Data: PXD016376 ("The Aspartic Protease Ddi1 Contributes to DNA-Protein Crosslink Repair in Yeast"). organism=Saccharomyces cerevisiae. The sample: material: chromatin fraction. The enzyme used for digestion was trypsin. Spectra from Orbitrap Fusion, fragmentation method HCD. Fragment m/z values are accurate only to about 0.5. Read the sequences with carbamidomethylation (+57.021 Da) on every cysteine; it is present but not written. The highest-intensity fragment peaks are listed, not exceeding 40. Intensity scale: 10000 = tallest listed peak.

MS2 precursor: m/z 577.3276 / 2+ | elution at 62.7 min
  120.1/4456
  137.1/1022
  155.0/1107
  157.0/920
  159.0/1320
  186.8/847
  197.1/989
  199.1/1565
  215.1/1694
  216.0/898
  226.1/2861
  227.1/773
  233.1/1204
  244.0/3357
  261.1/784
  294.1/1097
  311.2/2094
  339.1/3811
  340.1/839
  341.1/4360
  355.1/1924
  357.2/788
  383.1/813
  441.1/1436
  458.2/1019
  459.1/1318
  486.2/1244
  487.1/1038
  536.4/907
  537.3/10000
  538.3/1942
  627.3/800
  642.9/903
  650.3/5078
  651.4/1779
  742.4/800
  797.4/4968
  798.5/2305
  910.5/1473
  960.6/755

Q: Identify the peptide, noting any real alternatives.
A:
#1 ENLFLPVWK[Label:13C(6)15N(2)]	99%

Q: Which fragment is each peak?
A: y1 +K[Label:13C(6)15N(2)] (155.0); y2 +W (341.1); y4 +PV (537.3); y5 +L (650.3); y6 +F (797.4); y7 +L (910.5); b2 +EN (244.0); b3 +L (357.2); y1-H2O (137.1); b2-H2O (226.1); b3-H2O (339.1); b4-H2O (486.2); Imm-F (120.1); Imm-W (159.0); y4 13C (538.3); y5 13C (651.4); y6 13C (798.5)

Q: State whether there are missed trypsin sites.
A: There are none.

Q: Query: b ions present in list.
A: b2 and b3.

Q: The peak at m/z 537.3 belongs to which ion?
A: Identity of m/z 537.3: y4 - the last 4 residues (PVWK), charge 1+.

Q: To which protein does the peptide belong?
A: Multisite-specific tRNA:(cytosine-C(5))-methyltransferase (NCL1, P38205), residues 613 to 621.